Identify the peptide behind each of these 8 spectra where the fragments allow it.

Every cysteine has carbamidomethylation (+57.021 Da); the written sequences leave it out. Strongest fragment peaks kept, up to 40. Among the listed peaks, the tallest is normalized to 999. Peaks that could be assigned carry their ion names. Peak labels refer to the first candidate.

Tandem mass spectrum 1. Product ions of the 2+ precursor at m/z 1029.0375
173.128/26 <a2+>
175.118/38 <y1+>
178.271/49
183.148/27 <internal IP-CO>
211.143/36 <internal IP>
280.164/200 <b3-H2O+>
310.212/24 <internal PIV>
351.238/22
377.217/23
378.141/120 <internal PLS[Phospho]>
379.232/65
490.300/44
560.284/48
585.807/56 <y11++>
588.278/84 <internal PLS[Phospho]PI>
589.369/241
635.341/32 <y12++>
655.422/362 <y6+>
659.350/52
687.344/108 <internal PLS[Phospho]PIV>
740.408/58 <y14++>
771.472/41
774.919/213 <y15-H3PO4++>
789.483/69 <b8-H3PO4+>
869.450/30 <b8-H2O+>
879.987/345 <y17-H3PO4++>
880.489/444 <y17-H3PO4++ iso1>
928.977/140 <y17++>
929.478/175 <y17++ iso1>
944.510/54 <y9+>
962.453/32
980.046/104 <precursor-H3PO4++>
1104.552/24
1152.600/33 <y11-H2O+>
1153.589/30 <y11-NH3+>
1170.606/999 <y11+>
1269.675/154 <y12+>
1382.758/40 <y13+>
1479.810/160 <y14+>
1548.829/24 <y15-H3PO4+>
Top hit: SIPLS[Phospho]PIVPESSDPAALKR (prob. 99%)
Neutral mass: 2056.060 Da

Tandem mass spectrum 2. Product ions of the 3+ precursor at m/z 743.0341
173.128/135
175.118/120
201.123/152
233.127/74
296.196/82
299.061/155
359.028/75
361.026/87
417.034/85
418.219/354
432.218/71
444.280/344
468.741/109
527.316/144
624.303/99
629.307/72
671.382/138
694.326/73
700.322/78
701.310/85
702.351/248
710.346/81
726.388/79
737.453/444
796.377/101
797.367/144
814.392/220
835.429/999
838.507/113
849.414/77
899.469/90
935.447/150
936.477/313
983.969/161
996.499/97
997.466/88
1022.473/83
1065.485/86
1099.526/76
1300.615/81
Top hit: not identified
Neutral mass: 2226.080 Da

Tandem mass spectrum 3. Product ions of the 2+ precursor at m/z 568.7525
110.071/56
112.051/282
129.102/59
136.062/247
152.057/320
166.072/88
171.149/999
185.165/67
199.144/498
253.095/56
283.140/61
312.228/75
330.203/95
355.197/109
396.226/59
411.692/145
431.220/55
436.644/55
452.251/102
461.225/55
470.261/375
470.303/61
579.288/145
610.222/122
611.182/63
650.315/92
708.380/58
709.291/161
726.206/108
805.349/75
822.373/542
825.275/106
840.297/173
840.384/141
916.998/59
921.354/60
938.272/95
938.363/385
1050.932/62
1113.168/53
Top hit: unknown
Neutral mass: 1135.490 Da

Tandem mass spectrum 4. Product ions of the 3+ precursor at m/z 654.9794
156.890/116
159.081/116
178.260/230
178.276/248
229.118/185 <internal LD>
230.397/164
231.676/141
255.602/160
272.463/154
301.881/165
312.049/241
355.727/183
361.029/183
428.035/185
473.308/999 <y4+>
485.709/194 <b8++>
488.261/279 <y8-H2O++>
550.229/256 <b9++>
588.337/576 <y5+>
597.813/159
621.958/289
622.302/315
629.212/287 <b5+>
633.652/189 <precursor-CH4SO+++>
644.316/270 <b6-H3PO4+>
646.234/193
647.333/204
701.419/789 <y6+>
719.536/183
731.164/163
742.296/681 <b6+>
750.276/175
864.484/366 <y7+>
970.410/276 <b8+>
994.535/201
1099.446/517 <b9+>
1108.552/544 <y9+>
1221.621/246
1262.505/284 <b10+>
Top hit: TRS[Phospho]M[Oxidation]GLLDEYIDPTKK (prob. 75%) / T[Phospho]RSM[Oxidation]GLLDEYIDPTKK (prob. 25%)
Neutral mass: 1961.916 Da

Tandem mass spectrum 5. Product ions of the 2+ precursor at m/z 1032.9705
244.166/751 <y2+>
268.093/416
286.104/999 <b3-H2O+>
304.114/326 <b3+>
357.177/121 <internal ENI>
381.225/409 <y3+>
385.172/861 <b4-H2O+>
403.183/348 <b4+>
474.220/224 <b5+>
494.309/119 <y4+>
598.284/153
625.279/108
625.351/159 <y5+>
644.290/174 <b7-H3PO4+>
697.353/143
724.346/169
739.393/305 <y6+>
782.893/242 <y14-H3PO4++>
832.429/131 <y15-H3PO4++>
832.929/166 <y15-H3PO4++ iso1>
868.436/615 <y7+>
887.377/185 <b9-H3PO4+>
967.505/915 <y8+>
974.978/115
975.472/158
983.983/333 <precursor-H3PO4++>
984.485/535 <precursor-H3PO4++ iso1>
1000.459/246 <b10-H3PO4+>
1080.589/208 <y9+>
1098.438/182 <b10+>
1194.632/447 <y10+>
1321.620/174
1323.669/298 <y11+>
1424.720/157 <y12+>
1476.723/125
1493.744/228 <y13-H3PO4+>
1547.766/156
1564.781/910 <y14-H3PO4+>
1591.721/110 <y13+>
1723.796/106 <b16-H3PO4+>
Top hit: [Acetyl]-SSSVAS[Phospho]TENIVENMLHPK (prob. 95%)
Neutral mass: 2063.926 Da

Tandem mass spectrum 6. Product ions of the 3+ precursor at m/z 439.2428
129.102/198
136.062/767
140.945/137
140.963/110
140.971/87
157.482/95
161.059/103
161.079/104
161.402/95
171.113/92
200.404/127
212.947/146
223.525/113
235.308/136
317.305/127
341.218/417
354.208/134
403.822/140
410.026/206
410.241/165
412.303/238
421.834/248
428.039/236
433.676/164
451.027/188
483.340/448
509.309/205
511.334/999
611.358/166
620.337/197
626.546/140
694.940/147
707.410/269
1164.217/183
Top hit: no confident match
Neutral mass: 1314.707 Da

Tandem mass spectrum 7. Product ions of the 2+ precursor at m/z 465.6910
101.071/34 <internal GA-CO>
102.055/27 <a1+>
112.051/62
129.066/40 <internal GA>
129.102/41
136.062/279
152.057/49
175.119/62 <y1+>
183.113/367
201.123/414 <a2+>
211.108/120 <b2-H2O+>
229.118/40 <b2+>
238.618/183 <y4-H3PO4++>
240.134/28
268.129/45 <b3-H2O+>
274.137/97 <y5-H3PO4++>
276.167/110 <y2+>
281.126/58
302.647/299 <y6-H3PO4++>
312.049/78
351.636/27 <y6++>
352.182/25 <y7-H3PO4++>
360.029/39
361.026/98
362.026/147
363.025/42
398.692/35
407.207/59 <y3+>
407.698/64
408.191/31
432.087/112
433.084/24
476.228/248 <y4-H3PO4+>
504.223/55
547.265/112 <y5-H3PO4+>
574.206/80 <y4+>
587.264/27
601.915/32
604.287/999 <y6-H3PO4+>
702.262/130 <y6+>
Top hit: EVGAS[Phospho]MTR (prob. 99%)
Neutral mass: 929.367 Da

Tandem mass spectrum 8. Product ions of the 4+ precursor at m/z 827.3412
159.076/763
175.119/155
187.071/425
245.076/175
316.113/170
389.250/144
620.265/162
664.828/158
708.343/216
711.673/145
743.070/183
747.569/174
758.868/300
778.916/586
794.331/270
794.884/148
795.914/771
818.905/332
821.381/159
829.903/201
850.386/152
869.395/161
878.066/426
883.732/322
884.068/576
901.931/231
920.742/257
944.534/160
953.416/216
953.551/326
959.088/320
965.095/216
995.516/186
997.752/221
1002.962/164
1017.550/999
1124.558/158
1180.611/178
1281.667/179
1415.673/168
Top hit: not identified
Neutral mass: 3305.336 Da

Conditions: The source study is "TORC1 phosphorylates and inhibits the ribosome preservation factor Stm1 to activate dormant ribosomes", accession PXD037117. Species in the dataset: Saccharomyces cerevisiae and Homo sapiens. Instrument of acquisition: Orbitrap Fusion Lumos.